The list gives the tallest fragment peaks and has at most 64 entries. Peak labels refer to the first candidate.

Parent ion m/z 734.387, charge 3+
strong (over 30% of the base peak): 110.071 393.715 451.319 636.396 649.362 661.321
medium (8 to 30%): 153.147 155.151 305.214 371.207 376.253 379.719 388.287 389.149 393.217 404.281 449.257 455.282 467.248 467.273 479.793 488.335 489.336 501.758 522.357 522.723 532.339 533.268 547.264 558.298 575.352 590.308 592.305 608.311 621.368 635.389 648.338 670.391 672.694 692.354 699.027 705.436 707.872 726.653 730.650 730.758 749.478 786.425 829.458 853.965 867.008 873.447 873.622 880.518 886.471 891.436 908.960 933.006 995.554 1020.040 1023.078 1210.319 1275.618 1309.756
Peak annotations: 110.071 H immonium, 305.214 cleaved tag, 376.253 b1, 389.149 int C[+57.0215]ID, 393.715 b4++, 451.319 y1, 467.248 b5++, 489.336 b2, 522.357 y2, 547.264 b6++, 621.368 a3, 636.396 y3, 649.362 b3, 661.321 b8++, 749.478 y4, 786.425 b4, 880.518 y5, 995.554 y6
Candidates:
1) [+304.2071]-ALC[+57.0215]HFC[+57.0215]IDMLNAK[+304.2071] (confidence 0.99)
PTMs: a TMTpro tag on the N-terminus, carbamidomethylation on C3, carbamidomethylation on C6 and a TMTpro tag on K13 | Elemental formula: C84[13C]14H159N21[15N]4O25S3 | Calculated monoisotopic mass: 2200.1452 Da | Intensity explained: 45% | Backbone bonds with an ion: 12 of 12 | Source protein: Alpha-soluble NSF attachment protein (NAPA, P54920) | Position in protein: 210-222 | Measured neutral mass: 2200.139 Da

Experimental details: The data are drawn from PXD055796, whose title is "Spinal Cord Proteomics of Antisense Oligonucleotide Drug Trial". Taxonomy: Homo sapiens. Sample conditions: run type: fraction series; material: spinal cord tissue; extract: high-pH reversed-phase peptide fraction; fraction: 24. Protein cleavage by trypsin. The instrument was Orbitrap Astral, and the fragmentation method was HCD.